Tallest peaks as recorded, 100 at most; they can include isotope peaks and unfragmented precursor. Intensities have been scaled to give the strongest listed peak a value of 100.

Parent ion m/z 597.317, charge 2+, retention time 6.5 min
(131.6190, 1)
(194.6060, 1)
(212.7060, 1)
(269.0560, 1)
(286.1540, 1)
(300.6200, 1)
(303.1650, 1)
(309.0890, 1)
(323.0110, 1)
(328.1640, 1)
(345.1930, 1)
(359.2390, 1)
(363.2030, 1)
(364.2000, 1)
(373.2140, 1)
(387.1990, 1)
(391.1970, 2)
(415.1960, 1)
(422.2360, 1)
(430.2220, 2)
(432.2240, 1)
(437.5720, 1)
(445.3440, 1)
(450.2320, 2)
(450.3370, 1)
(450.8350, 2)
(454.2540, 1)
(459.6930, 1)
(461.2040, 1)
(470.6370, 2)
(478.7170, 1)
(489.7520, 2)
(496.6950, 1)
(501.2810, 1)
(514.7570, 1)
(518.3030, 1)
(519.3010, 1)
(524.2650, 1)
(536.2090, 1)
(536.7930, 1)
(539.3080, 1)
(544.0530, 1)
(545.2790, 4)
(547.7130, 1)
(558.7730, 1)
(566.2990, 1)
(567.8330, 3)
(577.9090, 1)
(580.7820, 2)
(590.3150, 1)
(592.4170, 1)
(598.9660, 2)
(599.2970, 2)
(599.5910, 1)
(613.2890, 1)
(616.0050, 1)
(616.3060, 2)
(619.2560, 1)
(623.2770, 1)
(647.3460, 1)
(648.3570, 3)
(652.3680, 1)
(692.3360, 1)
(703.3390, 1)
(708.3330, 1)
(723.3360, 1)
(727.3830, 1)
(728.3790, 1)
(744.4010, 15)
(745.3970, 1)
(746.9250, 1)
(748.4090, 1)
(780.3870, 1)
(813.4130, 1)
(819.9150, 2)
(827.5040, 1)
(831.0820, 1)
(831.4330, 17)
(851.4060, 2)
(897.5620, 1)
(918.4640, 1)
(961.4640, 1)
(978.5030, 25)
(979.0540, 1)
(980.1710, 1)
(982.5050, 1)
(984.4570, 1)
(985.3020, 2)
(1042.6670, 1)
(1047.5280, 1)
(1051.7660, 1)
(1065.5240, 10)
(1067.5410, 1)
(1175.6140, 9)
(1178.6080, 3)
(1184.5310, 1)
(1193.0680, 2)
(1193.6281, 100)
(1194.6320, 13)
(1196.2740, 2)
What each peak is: y4 = 518.3030, y5 +E = 647.3460, y6 +P = 744.4010, y7 +S = 831.4330, y8 +F = 978.5030, y8++ = 489.7520, b3 +SKF = 363.2030, b4 +S = 450.2320, b9 = 1047.5280, b9++ = 524.2650, y4-NH3 = 501.2810, y6-NH3 = 727.3830, y7-H2O = 813.4130, y8-NH3 = 961.4640, y9-NH3++ = 545.2790, b3-H2O = 345.1930, b4-H2O = 432.2240, prec = 1193.6281, int. FSPE = 461.2040, prec isotope = 1194.6320
Candidates, best first:
1. SKFSPENTRK: 99%
Theoretical neutral mass: 1192.6200 Da
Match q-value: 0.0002
Measured neutral mass: 1192.619 Da

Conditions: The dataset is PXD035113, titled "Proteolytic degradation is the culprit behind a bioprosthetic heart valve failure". organism=Homo sapiens. Digested with trypsin. What were the spectra measured on? maXis.